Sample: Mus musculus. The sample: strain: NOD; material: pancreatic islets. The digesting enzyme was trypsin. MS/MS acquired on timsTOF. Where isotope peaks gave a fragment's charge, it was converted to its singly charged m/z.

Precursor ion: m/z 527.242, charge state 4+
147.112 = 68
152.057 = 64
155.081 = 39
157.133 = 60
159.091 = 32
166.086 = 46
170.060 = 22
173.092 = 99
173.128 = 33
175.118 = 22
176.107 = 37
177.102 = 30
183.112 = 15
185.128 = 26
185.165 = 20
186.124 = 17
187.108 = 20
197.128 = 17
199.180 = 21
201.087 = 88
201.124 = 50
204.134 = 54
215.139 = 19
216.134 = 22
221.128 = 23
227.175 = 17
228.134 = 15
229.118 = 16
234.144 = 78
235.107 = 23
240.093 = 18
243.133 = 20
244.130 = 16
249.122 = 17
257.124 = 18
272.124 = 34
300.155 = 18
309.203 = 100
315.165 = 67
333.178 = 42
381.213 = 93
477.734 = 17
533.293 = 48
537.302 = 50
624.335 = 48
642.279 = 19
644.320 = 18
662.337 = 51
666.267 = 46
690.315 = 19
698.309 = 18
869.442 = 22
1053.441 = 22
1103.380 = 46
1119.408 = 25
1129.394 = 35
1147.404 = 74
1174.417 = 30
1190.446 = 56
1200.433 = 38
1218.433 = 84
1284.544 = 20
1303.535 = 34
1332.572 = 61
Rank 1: GAGAYIC[Carbamidomethyl]GEETALIESIEGK plus a potassium ion in place of a proton (+37.956 Da), site not determined
P(correct): 40%
Neutral mass: 2104.939 Da
Fragment assignments:
1218.433	b12
1147.404	b11
147.112	y1
315.165	y3-H2O
1190.446	a12
204.134	y2
662.337	y6
533.293	y5
333.178	y3
1200.433	b12-H2O
1129.394	b11-H2O
1119.408	a11
187.108	y2-NH3
300.155	int IEG
257.124	b4
644.320	y6-H2O
186.124	y2-H2O